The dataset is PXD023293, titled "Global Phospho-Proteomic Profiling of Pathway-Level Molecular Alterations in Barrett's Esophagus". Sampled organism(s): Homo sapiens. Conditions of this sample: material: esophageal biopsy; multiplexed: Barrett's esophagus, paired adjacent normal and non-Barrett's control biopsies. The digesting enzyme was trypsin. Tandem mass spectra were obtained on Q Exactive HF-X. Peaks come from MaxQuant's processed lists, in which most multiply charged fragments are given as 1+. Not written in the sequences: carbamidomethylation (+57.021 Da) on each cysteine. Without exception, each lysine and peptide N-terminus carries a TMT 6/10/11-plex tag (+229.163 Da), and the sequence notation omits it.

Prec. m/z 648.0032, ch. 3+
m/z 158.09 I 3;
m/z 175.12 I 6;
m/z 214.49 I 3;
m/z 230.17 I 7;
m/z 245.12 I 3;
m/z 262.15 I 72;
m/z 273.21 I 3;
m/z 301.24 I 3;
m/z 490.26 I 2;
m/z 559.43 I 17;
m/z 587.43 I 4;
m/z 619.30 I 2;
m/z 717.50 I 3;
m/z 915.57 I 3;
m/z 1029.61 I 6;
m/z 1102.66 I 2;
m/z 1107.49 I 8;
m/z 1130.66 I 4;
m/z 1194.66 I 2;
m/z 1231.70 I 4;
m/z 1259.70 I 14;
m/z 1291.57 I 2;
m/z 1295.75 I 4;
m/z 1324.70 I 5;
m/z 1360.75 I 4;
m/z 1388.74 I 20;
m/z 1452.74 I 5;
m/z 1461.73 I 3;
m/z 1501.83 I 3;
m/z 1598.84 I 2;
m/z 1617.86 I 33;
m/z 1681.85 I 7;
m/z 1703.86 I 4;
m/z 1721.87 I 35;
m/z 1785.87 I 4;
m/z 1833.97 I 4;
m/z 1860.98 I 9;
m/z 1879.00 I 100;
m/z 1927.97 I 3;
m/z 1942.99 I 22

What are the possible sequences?
KM(ox)TGSNTEEIDSR
Certainty: 0.99

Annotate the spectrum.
{"y(1)": 175.12, "y(2)": 262.15, "y(4)": 490.26, "y(5)": 619.30, "y(10)": 1107.49, "b(1)": 587.43, "b(7)": 1194.66, "b(9)": 1452.74, "y(1)-NH3": 158.09, "y(2)-NH3": 245.12, "y(12)-CH4SO": 1291.57, "b(5)-CH4SO": 915.57, "b(6)-CH4SO": 1029.61, "b(7)-CH4SO": 1130.66, "b(8)-CH4SO": 1259.70, "b(9)-CH4SO": 1388.74, "b(10)-CH4SO": 1501.83, "a(1)": 559.43, "intact tag": 230.17}